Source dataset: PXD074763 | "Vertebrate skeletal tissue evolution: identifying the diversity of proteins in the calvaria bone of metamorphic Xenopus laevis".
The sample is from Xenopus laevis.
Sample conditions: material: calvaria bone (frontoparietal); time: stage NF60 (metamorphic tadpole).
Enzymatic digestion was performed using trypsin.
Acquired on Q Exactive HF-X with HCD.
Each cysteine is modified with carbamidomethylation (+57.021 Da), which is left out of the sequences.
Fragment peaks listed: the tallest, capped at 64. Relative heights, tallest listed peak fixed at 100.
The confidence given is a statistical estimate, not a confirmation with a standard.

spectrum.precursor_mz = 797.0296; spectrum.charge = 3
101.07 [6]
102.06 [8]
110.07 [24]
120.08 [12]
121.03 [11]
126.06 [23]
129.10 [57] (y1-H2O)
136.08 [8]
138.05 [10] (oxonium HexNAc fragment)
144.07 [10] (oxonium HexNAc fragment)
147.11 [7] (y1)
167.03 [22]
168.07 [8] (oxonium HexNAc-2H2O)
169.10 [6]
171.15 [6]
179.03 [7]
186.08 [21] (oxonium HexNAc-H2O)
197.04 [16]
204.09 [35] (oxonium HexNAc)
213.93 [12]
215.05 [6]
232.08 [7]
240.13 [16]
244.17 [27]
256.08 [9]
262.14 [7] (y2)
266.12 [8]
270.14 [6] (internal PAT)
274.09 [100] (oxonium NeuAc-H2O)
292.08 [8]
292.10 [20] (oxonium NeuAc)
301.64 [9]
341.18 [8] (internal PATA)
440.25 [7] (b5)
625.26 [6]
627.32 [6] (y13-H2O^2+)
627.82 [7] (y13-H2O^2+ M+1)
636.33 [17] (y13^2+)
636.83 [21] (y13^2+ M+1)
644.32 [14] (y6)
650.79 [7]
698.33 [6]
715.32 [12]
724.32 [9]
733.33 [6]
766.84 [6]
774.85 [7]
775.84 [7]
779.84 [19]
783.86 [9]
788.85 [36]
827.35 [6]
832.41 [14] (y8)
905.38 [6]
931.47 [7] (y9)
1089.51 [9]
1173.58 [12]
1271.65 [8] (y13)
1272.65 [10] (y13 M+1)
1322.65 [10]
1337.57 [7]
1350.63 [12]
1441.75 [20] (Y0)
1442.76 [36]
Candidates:
1) AVPATAVSTPDAVDK with O-linked sugar of composition HexNAc1Hex1NeuAc2 (+947.323 Da) (unlocalised) (very likely)
Observed mass: 2388.067 Da